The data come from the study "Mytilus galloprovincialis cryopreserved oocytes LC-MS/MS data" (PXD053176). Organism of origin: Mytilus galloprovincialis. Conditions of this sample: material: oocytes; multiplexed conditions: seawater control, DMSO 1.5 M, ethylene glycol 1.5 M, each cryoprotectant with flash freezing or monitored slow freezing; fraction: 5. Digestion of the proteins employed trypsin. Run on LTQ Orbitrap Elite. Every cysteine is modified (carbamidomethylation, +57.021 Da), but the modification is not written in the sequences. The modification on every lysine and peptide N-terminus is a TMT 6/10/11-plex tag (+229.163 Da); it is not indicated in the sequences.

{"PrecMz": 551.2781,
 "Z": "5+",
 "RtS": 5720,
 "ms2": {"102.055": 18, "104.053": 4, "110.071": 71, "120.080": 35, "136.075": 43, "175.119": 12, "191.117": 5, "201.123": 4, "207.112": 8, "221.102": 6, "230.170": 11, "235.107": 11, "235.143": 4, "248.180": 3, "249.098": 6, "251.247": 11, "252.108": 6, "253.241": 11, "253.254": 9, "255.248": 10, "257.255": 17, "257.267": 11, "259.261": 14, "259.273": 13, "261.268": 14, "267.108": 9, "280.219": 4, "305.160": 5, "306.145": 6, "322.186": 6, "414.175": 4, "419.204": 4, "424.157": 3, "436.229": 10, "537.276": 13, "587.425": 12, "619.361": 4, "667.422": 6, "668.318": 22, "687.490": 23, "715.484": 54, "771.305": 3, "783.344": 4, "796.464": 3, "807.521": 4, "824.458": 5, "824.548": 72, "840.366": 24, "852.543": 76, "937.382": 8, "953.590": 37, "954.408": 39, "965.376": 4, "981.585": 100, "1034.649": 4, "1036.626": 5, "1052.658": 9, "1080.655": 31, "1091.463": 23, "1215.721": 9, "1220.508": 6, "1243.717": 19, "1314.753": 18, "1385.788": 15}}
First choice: KQHEVYAAFEHNGDMTNFR - 99%
Modifications: only the fixed ones
Chemical formula: C116[13C]8H184N32[15N]2O35S
Calculated mass: 2751.3593 Da
Mass error: -1.9 ppm
Share of listed intensity explained: 84%
Protein: Vitellinogen open beta-sheet domain-containing protein (MGAL_10B011716, A0A8B6HL13)
Protein positions: 2545-2563
Observed mass: 2751.354 Da
Residues the ladder does not order: none
Fragment matches: {"y1": 175.119, "y2": 322.186, "y3": 436.229, "y4": 537.276, "y5": 668.318, "y6": 783.344, "y7": 840.366, "y8": 954.408, "y9": 1091.463, "y10": 1220.508, "b1": 587.425, "b2": 715.484, "b3": 852.543, "b4": 981.585, "b5": 1080.655, "b6": 1243.717, "b7": 1314.753, "b8": 1385.788, "y2-NH3": 305.160, "y3-NH3": 419.204, "y8-NH3": 937.382, "a2": 687.490, "a3": 824.548, "a4": 953.590, "a5": 1052.658, "a6": 1215.721, "int YA-CO": 207.112, "int YA": 235.107, "int HE-H2O": 249.098, "int HN": 252.108, "int HE": 267.108, "int YAA": 306.145, "int FEH": 414.175, "int HNGD": 424.157, "immonium E": 102.055, "immonium M": 104.053, "immonium H": 110.071, "immonium F": 120.080, "immonium Y": 136.075, "intact tag": 230.170}